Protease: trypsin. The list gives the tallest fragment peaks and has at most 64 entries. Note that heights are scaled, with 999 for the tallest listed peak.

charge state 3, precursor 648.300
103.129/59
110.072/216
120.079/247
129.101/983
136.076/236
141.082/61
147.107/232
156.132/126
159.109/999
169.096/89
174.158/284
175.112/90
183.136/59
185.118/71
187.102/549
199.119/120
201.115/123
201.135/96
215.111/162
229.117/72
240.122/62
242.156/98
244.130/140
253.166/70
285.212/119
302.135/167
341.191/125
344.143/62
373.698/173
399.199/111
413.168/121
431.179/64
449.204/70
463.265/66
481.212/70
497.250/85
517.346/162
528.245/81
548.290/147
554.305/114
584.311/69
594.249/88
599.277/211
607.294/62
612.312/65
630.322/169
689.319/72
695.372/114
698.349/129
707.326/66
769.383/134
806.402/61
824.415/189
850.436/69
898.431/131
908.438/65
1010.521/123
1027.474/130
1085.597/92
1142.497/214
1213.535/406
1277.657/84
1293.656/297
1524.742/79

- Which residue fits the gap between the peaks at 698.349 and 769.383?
  The match is alanine (A): gap 71.034, residue mass 71.037.

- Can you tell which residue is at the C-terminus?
  K (lysine).

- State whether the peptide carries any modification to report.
  Nope.

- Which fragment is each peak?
  * 399.199 = y(3) +HDK
* 528.245 = y(4) +E
* 599.277 = y(5) +A
* 698.349 = y(6) +V
* 769.383 = y(7) +A
* 898.431 = y(8) +E
* 1027.474 = y(9) +E
* 1142.497 = y(10) +D
* 1213.535 = y(11) +A
* 707.326 = y(13)++ +SI
* 302.135 = b(3) +SVD
* 129.101 = y(1)-H2O
* 244.130 = y(2)-H2O
* 169.096 = b(2)-H2O
* 344.143 = int(DVE)
* 431.179 = int(DVES)
* 110.072 = imm. H

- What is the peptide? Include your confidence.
  SVDVESIADEEAVAEHDK
Match confidence: 98%

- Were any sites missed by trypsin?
  Missed sites: 0.